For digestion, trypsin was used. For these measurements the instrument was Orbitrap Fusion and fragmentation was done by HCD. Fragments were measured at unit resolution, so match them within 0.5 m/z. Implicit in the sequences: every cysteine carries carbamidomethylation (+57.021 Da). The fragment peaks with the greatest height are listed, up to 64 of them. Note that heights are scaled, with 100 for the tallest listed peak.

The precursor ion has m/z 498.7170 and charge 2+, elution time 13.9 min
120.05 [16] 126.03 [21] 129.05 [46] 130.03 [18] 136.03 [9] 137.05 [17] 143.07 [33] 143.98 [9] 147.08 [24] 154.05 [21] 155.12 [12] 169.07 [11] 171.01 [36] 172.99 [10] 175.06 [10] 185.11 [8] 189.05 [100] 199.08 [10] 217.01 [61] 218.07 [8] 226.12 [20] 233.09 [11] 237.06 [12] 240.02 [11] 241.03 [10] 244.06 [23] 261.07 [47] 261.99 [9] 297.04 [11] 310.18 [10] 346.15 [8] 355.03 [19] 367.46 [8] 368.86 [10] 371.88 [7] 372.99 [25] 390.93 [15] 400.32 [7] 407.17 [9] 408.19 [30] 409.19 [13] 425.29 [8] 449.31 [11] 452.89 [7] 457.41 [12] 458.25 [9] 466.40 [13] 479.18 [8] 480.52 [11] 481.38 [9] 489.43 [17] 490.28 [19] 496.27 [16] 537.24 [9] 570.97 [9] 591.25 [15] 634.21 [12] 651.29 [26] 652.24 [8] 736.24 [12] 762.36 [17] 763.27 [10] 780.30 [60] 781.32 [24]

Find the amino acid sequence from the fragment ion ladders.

Given a precursor m/z of 498.7170 and a charge of 2+, the neutral mass equals 995.419 Da.

Here is the y series, read from the C-terminus and starting from water plus a proton (19.018):
y1 147.08: +128.06 = K/Q
y2 261.07: +113.99 = N
y3 408.19: +147.12 = F
y4 537.24: +129.05 = E
y5 651.29: +114.05 = N
y6 780.30: +129.01 = E
Whole peptide (MH+) minus the last y ion: 216.13 = a gap that could be D + T, or E + S

From a start of one proton (1.007), the b ions read from the N-terminal end:
b2 217.01: +216.00 = a gap that could be D + T, or E + S
b3 346.15: +129.14 = E
b(n) 736.24: +390.09 = an unresolved gap
Final b -> MH+ less water: 242.18 = a gap that could be E + L/I, or K/Q + N

These singly charged ions give only part of the sequence: <216.00>ENEFN(K/Q).

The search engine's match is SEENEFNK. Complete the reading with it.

The gap of 216.00 is SE, calculated 216.075.
Its calculated mass is 995.420 Da, and the precursor gives 995.419.

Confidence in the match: 99%
Fragment ions:
120.05 imm F
129.05 y1-H2O
147.08 y1
189.05 a2
199.08 b2-H2O
217.01 b2
244.06 y2-NH3
261.07 y2
346.15 b3
408.19 y3
537.24 y4
634.21 y5-NH3
651.29 y5
652.24 y5 iso1
736.24 b6
780.30 y6
781.32 y6 iso1